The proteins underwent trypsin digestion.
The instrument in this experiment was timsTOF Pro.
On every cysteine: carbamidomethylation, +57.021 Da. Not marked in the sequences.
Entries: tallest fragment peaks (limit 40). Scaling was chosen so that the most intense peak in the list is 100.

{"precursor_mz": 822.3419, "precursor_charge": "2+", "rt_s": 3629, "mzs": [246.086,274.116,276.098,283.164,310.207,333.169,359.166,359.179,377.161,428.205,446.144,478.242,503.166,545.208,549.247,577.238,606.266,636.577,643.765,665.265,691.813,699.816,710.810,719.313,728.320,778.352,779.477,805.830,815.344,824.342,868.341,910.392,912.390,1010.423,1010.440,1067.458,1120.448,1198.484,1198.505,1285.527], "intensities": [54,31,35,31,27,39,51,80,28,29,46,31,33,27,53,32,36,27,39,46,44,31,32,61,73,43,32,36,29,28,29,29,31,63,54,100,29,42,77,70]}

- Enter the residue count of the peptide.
  Its length is 15 residues.

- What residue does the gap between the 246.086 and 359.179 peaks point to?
  The separation is 113.093, consistent with leucine or isoleucine (L/I) at residue mass 113.084.

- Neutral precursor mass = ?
  1642.669 Da [(m/z − 1.00728) × 2].

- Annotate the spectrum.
  665.265: y5, 778.352: y6, 1010.440: y8, 1067.458: y9, 1198.505: y10, 1285.527: y11, 699.816: y12 2+, 728.320: y13 2+, 246.086: b3, 359.179: b4, 577.238: b6, 719.313: y13-H2O 2+, 549.247: a6, 276.098: int. SMG

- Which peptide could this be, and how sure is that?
  GMGLSMGTMICGWDK - 0.99